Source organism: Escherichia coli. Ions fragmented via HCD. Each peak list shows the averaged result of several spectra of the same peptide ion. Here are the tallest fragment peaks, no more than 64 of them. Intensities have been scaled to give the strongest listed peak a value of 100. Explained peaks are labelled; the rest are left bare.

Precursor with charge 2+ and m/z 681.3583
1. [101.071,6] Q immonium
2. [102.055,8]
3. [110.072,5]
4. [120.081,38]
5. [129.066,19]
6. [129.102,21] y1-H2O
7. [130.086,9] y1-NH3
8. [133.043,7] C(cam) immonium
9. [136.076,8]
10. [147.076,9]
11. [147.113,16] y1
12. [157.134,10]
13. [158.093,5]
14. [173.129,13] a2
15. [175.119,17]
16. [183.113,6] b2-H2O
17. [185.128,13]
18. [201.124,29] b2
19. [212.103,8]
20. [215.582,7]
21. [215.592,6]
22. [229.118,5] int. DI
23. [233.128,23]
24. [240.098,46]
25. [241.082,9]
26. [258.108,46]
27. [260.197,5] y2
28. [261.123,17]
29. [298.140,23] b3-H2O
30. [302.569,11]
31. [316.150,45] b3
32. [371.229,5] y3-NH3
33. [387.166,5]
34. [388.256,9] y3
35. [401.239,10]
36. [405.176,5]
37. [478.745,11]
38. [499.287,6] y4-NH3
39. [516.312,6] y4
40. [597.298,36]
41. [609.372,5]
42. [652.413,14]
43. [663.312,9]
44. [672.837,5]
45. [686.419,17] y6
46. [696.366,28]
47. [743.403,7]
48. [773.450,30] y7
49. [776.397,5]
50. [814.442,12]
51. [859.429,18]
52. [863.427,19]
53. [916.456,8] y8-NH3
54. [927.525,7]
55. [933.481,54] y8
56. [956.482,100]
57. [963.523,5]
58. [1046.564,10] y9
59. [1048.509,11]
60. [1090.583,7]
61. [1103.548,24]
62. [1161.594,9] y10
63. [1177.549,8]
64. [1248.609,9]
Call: LSDIC(cam)SGLQQLK
Confidence in the match: 99%
Also possible: none
PTMs: carbamidomethylation on C5 | Backbone bonds with an ion: 9 of 11 | Protein match: Putative cellulose biosynthesis protein BcsQ (bcsQ, P37655) | Species: Escherichia coli | Residues whose order the peaks leave open: L1-S2, G7-L8